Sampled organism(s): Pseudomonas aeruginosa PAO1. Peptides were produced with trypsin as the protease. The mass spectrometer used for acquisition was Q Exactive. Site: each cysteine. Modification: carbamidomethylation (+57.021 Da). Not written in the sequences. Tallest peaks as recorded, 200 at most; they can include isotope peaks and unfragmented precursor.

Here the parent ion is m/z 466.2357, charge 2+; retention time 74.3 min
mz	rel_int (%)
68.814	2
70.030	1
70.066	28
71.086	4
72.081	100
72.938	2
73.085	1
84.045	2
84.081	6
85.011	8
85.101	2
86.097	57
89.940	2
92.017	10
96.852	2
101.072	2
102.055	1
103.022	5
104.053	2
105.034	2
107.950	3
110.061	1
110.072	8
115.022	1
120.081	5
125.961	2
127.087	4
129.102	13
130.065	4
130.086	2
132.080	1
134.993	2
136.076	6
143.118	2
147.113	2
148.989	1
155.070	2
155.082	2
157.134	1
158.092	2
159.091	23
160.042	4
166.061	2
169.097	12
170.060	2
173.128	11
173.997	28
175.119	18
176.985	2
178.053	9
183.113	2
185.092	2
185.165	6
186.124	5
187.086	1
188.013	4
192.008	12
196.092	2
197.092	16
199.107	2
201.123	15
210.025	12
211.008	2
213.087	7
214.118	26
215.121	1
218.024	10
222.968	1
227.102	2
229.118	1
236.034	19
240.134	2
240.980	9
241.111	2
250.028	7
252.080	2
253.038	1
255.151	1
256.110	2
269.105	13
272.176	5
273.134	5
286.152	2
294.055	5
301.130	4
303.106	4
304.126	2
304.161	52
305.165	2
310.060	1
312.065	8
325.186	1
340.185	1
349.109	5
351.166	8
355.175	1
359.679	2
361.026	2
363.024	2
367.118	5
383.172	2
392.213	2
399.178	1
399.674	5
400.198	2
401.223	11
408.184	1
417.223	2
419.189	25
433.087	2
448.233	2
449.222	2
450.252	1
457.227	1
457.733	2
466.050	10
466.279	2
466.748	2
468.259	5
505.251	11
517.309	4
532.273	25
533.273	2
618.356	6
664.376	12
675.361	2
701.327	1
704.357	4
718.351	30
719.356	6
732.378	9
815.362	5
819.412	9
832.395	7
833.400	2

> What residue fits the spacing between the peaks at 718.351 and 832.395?
The gap comes to 114.044. The residue that fits is asparagine (N), residue mass 114.043.

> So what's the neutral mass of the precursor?
930.457 Da = 2 × (m/z − 1.00728).

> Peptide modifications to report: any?
Nope.

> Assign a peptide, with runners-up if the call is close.
VNWIDER (prob. 99%)

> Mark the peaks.
- immonium V, 72.081
- immonium V isotope, 73.085
- immonium E-H2O, 84.045
- immonium L/I, 86.097
- immonium E, 102.055
- y1-NH3, 158.092
- immonium W, 159.091
- y1, 175.119
- a2, 186.124
- b2-NH3, 197.092
- b2, 214.118
- b2 isotope, 215.121
- internal-ID, 229.118
- internal-NW-CO, 273.134
- y2-H2O, 286.152
- internal-NW, 301.130
- y2, 304.161
- y2 isotope, 305.165
- y5-NH3^2, 351.166
- y5^2, 359.679
- b3-NH3, 383.172
- b3, 400.198
- y6-NH3^2, 408.184
- y3, 419.189
- parent-H2O^2, 457.227
- y4, 532.273
- y4 isotope, 533.273
- y5-NH3, 701.327
- y5, 718.351
- y5 isotope, 719.356
- y6-NH3, 815.362
- y6, 832.395
- y6 isotope, 833.400
Probable second peptide in the scan: LSGGIGSWR/2 at m/z 466.75, with b2 201.123, y3 448.233, y4 505.251, y6 675.361, y7 732.378, y8 819.412